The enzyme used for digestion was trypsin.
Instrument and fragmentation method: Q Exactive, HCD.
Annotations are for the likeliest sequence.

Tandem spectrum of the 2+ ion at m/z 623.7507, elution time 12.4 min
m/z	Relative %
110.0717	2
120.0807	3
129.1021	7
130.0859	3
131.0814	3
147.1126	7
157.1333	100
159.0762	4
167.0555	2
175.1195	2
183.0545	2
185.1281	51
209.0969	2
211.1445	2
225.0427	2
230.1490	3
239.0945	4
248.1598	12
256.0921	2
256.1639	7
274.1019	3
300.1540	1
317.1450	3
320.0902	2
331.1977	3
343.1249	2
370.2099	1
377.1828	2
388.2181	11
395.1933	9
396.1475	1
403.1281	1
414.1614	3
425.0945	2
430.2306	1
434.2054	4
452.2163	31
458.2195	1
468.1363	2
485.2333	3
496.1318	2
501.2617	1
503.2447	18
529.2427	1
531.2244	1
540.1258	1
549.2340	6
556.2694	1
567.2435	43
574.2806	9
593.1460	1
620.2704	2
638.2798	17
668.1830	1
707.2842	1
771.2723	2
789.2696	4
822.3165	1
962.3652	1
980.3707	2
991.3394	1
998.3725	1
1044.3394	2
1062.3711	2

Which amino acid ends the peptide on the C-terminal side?
Residue: lysine (K).

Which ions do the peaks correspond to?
{"147.1126": "y1", "248.1598": "y2", "395.1933": "y3", "452.2163": "y4", "567.2435": "y5", "638.2798": "y6", "789.2696": "y7", "991.3394": "y9", "1062.3711": "y10", "185.1281": "b2", "256.1639": "b3", "458.2195": "b5", "129.1021": "y1-18", "130.0859": "y1-17", "230.1490": "y2-18", "331.1977": "y3-64", "377.1828": "y3-18", "388.2181": "y4-64", "434.2054": "y4-18", "503.2447": "y5-64", "549.2340": "y5-18", "574.2806": "y6-64", "620.2704": "y6-18", "998.3725": "y10-64", "157.1333": "a2", "430.2306": "a5", "131.0814": "int. AS-28", "159.0762": "int. AS", "256.0921": "int. ASD-18", "274.1019": "int. ASD", "320.0902": "int. DGM(+15.99)", "425.0945": "int. ASDC(+47.98)"}

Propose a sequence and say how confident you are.
1. AIASDC(+47.98)ADGM(+15.99)TK, probability 90%

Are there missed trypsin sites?
There are none.

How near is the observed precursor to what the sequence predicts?
Error in ppm: +1.2 (calculated m/z 623.7499).